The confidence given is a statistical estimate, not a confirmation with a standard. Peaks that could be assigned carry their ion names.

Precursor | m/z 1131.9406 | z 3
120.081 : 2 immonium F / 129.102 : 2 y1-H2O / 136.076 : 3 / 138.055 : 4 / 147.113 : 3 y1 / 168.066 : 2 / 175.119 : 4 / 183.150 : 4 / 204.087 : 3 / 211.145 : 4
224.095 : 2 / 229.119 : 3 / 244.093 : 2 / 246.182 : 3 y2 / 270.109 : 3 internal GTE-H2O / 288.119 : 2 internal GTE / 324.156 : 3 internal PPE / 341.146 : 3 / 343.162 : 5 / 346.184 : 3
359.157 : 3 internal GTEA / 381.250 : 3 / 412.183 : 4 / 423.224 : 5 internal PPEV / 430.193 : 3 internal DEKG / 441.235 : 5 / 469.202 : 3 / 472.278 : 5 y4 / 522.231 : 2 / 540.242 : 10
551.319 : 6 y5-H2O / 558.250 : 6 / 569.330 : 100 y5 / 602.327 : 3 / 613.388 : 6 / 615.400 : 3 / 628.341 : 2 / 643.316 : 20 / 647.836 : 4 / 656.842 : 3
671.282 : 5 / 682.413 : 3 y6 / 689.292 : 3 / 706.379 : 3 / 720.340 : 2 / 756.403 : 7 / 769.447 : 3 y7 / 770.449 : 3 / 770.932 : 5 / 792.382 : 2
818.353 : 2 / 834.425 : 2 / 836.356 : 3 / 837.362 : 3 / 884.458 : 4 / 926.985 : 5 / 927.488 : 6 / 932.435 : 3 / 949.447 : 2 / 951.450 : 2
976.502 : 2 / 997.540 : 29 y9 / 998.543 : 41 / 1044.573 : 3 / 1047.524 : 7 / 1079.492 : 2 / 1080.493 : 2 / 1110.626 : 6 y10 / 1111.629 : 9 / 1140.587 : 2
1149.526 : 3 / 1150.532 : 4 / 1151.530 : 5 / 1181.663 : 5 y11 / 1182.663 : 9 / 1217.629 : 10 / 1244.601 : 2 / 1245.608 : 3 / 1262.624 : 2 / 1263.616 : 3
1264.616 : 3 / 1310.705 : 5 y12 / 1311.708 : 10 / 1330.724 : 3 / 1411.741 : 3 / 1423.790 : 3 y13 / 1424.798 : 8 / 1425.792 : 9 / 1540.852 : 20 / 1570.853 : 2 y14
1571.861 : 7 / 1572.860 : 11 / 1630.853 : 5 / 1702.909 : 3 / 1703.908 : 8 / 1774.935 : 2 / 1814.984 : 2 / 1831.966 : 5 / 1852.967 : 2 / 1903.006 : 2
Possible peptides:
1. HKAVLTIDEKGTEAAGAMFLEAIPMSIPPEVK: fairly confident
Modifications: none
Error: +8.1 ppm
Share of listed intensity explained: 33%
Cleavages seen: 12 of 31
Source protein: Alpha-1-antitrypsin (SERPINA1, P01009)
Position in protein: 358-389
Organism: Homo sapiens
Order not fixed by the main ion series: H1-M18, P24-M25, P29-E30
Probable co-eluting peptide: DQGLEVLKQETAVVENVPILGLYQIPAEGGGR, 3+, precursor 1131.61. Ions: y1 (175.119), b2 (244.093), y4 (346.184), y7 (643.316), y8 (756.403), y9 (884.458), y10 (1047.524), b10 (1140.587), y12 (1217.629), b13 (1411.741), y15 (1540.852), b17 (1852.967)

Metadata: The analysed material came from Homo sapiens. Conditions of this sample: material: bladder tissue; method: LC-MS/MS, Q Exactive HF. The spectra were recorded with HCD fragmentation.